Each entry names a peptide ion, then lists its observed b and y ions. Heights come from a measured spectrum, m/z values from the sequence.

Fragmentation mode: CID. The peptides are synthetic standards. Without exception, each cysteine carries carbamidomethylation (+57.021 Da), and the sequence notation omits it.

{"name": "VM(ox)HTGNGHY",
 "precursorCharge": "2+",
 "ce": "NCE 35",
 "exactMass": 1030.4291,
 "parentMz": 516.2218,
 "mz": [182.081, 247.111, 319.140, 324.640, 376.162, 384.170, 393.170, 425.685, 466.688, 485.218, 490.204, 542.239, 547.226, 648.274, 656.282, 713.304, 785.333, 850.362, 932.368],
 "rel_int": [3, 21, 6, 3, 12, 29, 52, 76, 52, 20, 9, 3, 35, 29, 5, 6, 100, 5, 5],
 "ion": ["y1", "b2", "y2", "y6^2", "y3", "b3", "y7^2", "b8^2", "y8^2", "b4", "y4", "b5", "y5", "y6", "b6", "b7", "y7", "b8", "y8"]}

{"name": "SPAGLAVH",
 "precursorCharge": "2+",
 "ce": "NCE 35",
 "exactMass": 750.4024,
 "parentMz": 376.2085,
 "mz": [156.077, 185.092, 220.137, 255.145, 256.129, 284.166, 313.151, 326.182, 332.692, 426.235, 439.266, 496.288, 497.272, 567.325, 596.340, 664.378],
 "rel_int": [21, 46, 2, 10, 37, 12, 11, 23, 100, 12, 19, 79, 23, 98, 10, 1],
 "ion": ["y1", "b2", "y4^2", "y2", "b3", "y6^2", "b4", "y3", "y7^2", "b5", "y4", "y5", "b6", "y6", "b7", "y7"]}

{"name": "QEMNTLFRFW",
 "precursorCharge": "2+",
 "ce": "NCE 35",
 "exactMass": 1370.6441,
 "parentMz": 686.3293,
 "mz": [205.097, 258.108, 352.166, 389.149, 503.192, 508.267, 510.750, 557.779, 584.284, 604.240, 622.300, 655.335, 717.324, 768.419, 864.392, 869.467, 983.510, 1020.493, 1114.550, 1167.562],
 "rel_int": [7, 6, 33, 7, 5, 71, 10, 4, 24, 3, 1, 100, 5, 38, 5, 20, 16, 22, 21, 9],
 "ion": ["y1", "b2", "y2", "b3", "b4", "y3", "b8^2", "y8^2", "b9^2", "b5", "y9^2", "y4", "b6", "y5", "b7", "y6", "y7", "b8", "y8", "b9"]}

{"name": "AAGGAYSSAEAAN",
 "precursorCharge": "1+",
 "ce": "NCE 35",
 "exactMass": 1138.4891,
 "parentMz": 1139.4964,
 "mz": [491.225, 562.247, 578.257, 649.279, 665.289, 736.326, 812.342, 865.369, 883.379, 936.406, 997.422, 1007.443, 1068.459],
 "rel_int": [1, 1, 4, 6, 1, 5, 6, 26, 2, 50, 7, 100, 3],
 "ion": ["b6", "y6", "b7", "y7", "b8", "b9", "y8", "b10", "y9", "b11", "y11", "b12", "y12"]}

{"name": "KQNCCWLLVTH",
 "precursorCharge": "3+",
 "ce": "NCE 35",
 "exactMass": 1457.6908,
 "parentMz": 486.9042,
 "mz": [156.077, 235.142, 257.124, 291.684, 346.136, 356.193, 371.204, 384.724, 439.176, 464.739, 469.277, 495.718, 531.234, 544.754, 552.260, 582.361, 601.794, 652.318, 665.805, 691.265, 768.440, 877.344, 990.428],
 "rel_int": [7, 7, 6, 8, 3, 38, 2, 8, 48, 6, 100, 32, 3, 4, 45, 37, 12, 6, 6, 6, 6, 10, 4],
 "ion": ["y1", "y4^2", "y2", "y5^2", "b5^2", "y3", "b3", "y6^2", "b6^2", "y7^2", "y4", "b7^2", "b4", "y8^2", "b8^2", "y5", "b9^2", "b10^2", "y10^2", "b5", "y6", "b6", "b7"]}

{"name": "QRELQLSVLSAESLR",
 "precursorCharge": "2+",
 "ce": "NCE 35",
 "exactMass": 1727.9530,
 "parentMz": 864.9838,
 "mz": [375.235, 662.347, 768.436, 775.431, 800.954, 874.499, 961.531, 1074.615, 1202.674, 1315.758, 1354.733, 1444.801, 1554.849],
 "rel_int": [50, 25, 25, 50, 25, 25, 75, 100, 25, 50, 75, 50, 25],
 "ion": ["y3", "y6", "b6", "y7", "y14^2", "y8", "y9", "y10", "y11", "y12", "b12", "y13", "b14"]}

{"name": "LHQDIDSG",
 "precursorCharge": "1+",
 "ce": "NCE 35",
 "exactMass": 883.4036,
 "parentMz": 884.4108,
 "mz": [251.150, 379.209, 494.236, 607.320, 634.268, 722.347, 771.327, 809.379],
 "rel_int": [4, 15, 31, 100, 35, 98, 13, 75],
 "ion": ["b2", "b3", "b4", "b5", "y6", "b6", "y7", "b7"]}

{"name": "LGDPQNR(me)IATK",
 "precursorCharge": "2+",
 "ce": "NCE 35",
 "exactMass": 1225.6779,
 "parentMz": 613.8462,
 "mz": [248.160, 286.140, 319.198, 432.282, 471.280, 490.270, 528.793, 540.793, 557.304, 602.398, 716.441, 795.411, 908.495, 941.553, 979.532, 1080.580],
 "rel_int": [3, 1, 2, 2, 100, 2, 4, 2, 4, 2, 2, 4, 3, 3, 7, 3],
 "ion": ["y2", "b3", "y3", "y4", "y8^2", "b9^2", "y9^2", "b10^2", "y10^2", "y5", "y6", "b7", "b8", "y8", "b9", "b10"]}

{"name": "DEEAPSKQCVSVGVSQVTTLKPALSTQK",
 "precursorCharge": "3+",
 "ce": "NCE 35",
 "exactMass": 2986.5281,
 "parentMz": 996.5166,
 "mz": [372.716, 374.119, 376.219, 436.764, 445.157, 463.251, 493.306, 523.216, 543.830, 572.751, 576.335, 594.353, 616.267, 629.241, 643.888, 647.372, 665.801, 694.312, 707.917, 743.846, 744.425, 751.433, 757.336, 787.362, 800.967, 829.478, 851.391, 872.520, 879.012, 885.395, 900.925, 922.528, 951.449, 972.062, 985.604, 1045.426, 1052.078, 1058.515, 1086.652, 1116.107, 1122.562, 1144.494, 1171.089, 1180.154, 1187.699, 1206.607, 1223.670, 1231.526, 1263.149, 1272.197, 1286.768, 1306.665, 1307.715, 1330.594, 1372.237, 1387.616, 1414.826, 1421.219, 1486.684, 1501.858, 1573.716, 1600.927, 1657.948, 1701.775, 1800.843],
 "rel_int": [2, 5, 3, 1, 5, 4, 1, 3, 2, 3, 4, 6, 3, 2, 6, 2, 2, 8, 6, 5, 78, 12, 3, 14, 2, 16, 7, 100, 6, 6, 15, 20, 4, 3, 15, 5, 14, 5, 20, 18, 5, 14, 5, 5, 46, 3, 8, 6, 3, 54, 17, 3, 7, 13, 2, 4, 5, 4, 8, 10, 2, 1, 4, 2, 4],
 "ion": ["y7^2", "b3", "y3", "y8^2", "b4", "y4", "y9^2", "b9^2", "y10^2", "b10^2", "y5", "y11^2", "b11^2", "b6", "y12^2", "y6", "b12^2", "b13^2", "y13^2", "b14^2", "y7", "y14^2", "b7", "b15^2", "y15^2", "y16^2", "b16^2", "y8", "y17^2", "b8", "b17^2", "y18^2", "b18^2", "y19^2", "y9", "b9", "y20^2", "b20^2", "y10", "y21^2", "b21^2", "b10", "b22^2", "y22^2", "y11", "b23^2", "y23^2", "b11", "b24^2", "y24^2", "y12", "b25^2", "y25^2", "b12", "y26^2", "b13", "y13", "b27^2", "b14", "y14", "b15", "y15", "y16", "b16", "b17"]}

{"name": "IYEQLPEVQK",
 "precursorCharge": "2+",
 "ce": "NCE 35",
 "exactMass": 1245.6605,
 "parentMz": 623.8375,
 "mz": [275.171, 277.155, 374.240, 406.197, 421.243, 485.764, 503.282, 534.256, 567.295, 600.335, 647.340, 713.419, 744.393, 841.478, 873.435, 970.520, 972.504, 1100.562, 1133.584],
 "rel_int": [3, 15, 3, 9, 5, 7, 3, 18, 11, 100, 33, 24, 1, 20, 2, 36, 5, 5, 3],
 "ion": ["y2", "b2", "y3", "b3", "y7^2", "y8^2", "y4", "b4", "y9^2", "y5", "b5", "y6", "b6", "y7", "b7", "y8", "b8", "b9", "y9"]}

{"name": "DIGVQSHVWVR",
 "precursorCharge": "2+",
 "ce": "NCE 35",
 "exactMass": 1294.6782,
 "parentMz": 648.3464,
 "mz": [229.118, 274.187, 286.140, 348.701, 385.208, 392.217, 456.246, 460.267, 505.780, 511.756, 513.267, 534.291, 559.335, 590.833, 600.299, 696.394, 737.358, 783.426, 836.426, 911.485, 1010.553, 1022.505, 1067.574, 1121.574],
 "rel_int": [10, 7, 24, 2, 10, 3, 7, 46, 15, 2, 4, 100, 29, 77, 4, 25, 10, 61, 22, 73, 3, 6, 17, 10],
 "ion": ["b2", "y2", "b3", "y5^2", "b4", "y6^2", "y7^2", "y3", "y8^2", "b9^2", "b5", "y9^2", "y4", "y10^2", "b6", "y5", "b7", "y6", "b8", "y7", "y8", "b9", "y9", "b10"]}

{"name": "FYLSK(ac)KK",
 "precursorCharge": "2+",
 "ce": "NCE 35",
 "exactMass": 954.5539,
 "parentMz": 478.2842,
 "mz": [147.113, 311.139, 323.218, 404.750, 405.231, 424.223, 445.313, 511.255, 532.345, 645.429, 808.493, 809.456],
 "rel_int": [2, 39, 14, 20, 2, 6, 7, 2, 40, 100, 7, 6],
 "ion": ["y1", "b2", "y5^2", "y6^2", "b6^2", "b3", "y3", "b4", "y4", "y5", "y6", "b6"]}

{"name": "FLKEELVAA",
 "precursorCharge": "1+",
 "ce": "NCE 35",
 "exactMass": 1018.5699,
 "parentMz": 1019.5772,
 "mz": [389.255, 502.287, 518.297, 631.330, 647.340, 759.425, 760.424, 859.492, 930.529],
 "rel_int": [8, 6, 10, 2, 18, 10, 43, 100, 39],
 "ion": ["b3", "y5", "b4", "y6", "b5", "y7", "b6", "b7", "b8"]}

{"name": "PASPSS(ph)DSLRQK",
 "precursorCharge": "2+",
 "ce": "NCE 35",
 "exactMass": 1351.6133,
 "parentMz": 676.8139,
 "mz": [256.129, 431.272, 500.727, 544.357, 549.253, 592.769, 603.761, 628.288, 631.389, 1097.499],
 "rel_int": [2, 1, 3, 5, 5, 5, 2, 100, 2, 2],
 "ion": ["b3", "y3", "y8^2", "y4", "y9^2", "y10^2", "b11^2", "y11^2", "y5", "y9"]}